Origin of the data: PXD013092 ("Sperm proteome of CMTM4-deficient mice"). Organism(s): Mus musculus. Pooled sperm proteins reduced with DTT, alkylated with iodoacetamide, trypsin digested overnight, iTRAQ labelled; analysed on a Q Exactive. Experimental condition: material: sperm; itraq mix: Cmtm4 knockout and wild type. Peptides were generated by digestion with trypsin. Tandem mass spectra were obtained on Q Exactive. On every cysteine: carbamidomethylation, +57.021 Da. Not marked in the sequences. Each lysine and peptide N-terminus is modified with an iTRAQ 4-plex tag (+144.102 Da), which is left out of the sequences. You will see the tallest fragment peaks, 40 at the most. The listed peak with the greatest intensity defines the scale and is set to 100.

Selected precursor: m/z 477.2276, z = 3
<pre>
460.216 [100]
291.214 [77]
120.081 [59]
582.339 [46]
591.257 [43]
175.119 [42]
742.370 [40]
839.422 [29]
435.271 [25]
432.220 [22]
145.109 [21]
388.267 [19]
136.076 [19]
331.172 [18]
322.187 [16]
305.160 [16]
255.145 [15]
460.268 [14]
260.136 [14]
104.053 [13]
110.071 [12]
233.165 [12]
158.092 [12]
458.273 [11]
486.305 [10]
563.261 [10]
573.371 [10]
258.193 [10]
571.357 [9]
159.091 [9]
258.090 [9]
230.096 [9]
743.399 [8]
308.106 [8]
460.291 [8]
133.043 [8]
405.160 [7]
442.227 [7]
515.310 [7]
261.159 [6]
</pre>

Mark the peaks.
mz,ion
175.119,y1
322.187,y2
435.271,y3
582.339,y4
742.370,y5
839.422,y6
260.136,b1
331.172,b2
460.216,b3
591.257,b4
158.092,y1-NH3
305.160,y2-NH3
432.220,a3
563.261,a4
230.096,int. PC-CO
233.165,int. FL-CO
258.090,int. PC
261.159,int. FL
308.106,int. CF
405.160,int. PCF
104.053,immonium M
120.081,immonium F
133.043,immonium C(cam)
145.109,intact tag

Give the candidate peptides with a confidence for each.
DAEMPCFLFR 99%

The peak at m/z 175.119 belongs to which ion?
Peak m/z 175.119 -> y1: the last residue (R), charge 1+.

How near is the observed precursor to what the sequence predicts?
The deviation from the calculated m/z of 477.2290 is -2.9 ppm.

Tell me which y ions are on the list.
y1, y2, y3, y4, y5 and y6.